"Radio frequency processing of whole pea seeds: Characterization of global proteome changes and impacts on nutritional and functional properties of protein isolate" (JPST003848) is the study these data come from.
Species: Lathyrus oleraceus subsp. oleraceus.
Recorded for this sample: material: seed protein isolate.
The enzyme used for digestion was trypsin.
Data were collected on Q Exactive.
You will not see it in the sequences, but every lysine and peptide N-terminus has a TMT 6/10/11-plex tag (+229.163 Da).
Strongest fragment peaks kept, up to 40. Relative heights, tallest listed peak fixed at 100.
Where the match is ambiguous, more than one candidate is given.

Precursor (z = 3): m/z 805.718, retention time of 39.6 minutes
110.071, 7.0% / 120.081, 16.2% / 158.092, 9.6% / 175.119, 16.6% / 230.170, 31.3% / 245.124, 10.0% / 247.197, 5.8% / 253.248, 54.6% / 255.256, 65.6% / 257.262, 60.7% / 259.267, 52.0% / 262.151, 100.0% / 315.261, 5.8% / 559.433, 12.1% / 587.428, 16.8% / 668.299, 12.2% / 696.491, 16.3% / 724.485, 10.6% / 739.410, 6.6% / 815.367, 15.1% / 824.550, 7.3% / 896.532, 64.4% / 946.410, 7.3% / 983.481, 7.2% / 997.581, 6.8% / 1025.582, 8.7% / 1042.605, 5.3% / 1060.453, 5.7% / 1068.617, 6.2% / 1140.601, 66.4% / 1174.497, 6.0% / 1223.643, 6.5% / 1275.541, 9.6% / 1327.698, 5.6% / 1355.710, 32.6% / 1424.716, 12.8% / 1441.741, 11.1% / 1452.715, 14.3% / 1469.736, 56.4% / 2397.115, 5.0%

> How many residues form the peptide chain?
17 residues long.

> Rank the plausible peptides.
KHGDEDTNNMFSGFDSR (confidence 99%)

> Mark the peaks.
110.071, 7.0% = immonium H / 120.081, 16.2% = immonium F / 158.092, 9.6% = y(1)-17 / 175.119, 16.6% = y(1) / 230.170, 31.3% = cleaved tag / 245.124, 10.0% = y(2)-17 / 247.197, 5.8% = unknown / 253.248, 54.6% = unknown / 255.256, 65.6% = unknown / 257.262, 60.7% = unknown / 259.267, 52.0% = unknown / 262.151, 100.0% = y(2) / 315.261, 5.8% = unknown / 559.433, 12.1% = a(1) / 587.428, 16.8% = b(1) / 668.299, 12.2% = y(6) / 696.491, 16.3% = a(2) / 724.485, 10.6% = b(2) / 739.410, 6.6% = unknown / 815.367, 15.1% = y(7) / 824.550, 7.3% = unknown / 896.532, 64.4% = b(4) / 946.410, 7.3% = y(8) / 983.481, 7.2% = unknown / 997.581, 6.8% = a(5) / 1025.582, 8.7% = b(5) / 1042.605, 5.3% = unknown / 1060.453, 5.7% = y(9) / 1068.617, 6.2% = unknown / 1140.601, 66.4% = b(6) / 1174.497, 6.0% = y(10) / 1223.643, 6.5% = b(7)-18 / 1275.541, 9.6% = y(11) / 1327.698, 5.6% = a(8) / 1355.710, 32.6% = b(8) / 1424.716, 12.8% = unknown / 1441.741, 11.1% = a(9) / 1452.715, 14.3% = b(9)-17 / 1469.736, 56.4% = b(9) / 2397.115, 5.0% = unknown

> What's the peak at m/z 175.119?
m/z 175.119 = y(1); the last residue (R), charge 1+.

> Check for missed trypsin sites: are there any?
1 skipped, after K1.

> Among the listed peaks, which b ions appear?
b1, b2, b4, b5, b6, b8 and b9.